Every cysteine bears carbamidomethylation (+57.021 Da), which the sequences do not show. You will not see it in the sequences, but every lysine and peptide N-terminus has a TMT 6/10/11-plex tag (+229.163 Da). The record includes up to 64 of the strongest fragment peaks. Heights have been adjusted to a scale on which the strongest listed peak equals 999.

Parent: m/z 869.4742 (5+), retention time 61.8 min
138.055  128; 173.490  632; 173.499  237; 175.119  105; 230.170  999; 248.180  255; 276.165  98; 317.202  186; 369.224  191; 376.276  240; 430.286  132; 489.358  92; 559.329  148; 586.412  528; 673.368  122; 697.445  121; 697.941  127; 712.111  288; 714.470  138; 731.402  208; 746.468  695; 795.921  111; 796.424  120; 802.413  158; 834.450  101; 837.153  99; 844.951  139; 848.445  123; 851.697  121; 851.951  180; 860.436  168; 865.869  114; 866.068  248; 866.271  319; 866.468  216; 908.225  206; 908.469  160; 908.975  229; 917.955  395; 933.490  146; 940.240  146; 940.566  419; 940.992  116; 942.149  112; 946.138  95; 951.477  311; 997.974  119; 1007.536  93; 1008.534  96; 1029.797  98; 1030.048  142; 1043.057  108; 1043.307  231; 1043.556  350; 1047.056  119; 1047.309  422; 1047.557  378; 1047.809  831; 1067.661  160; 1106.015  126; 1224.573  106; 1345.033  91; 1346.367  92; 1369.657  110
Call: SLENETSNKEEDCQSPTSKPPKPEQPLK
Confidence: almost certain
Molecular formula: C173[13C]20H317N42[15N]5O62S
Calculated monoisotopic mass: 4342.3341 Da
Intensity explained: 50%
Residues whose order the peaks leave open: T6-K9, Q14-S15, P16-K19, P21-K22, P23-E24
Assignments:
tag ion: 230.170
b1: 317.202
y1: 376.276
b2: 430.286
y2: 489.358
b3: 559.329
y3: 586.412
b4: 673.368
y4-NH3: 697.445
y8++: 697.941
y13+++: 712.111
y4: 714.470
b9++: 731.402
y9++: 746.468
b10++: 795.921
b10++ iso1: 796.424
b5: 802.413
y16+++: 837.153
b11++: 860.436
precursor-H2O^5: 865.869
precursor-NH3^5: 866.068
precursor-NH3^5 iso1: 866.271
precursor-NH3^5 iso2: 866.468
b12++: 917.955
y6: 940.566
b19+++: 951.477
b13++: 997.974
y13++: 1067.661

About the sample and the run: Organism of origin: Sus scrofa domesticus. Sample conditions: strain: Large White; material: myocardial tissue. enzyme=trypsin. Recorded with HCD fragmentation (instrument: Orbitrap Fusion).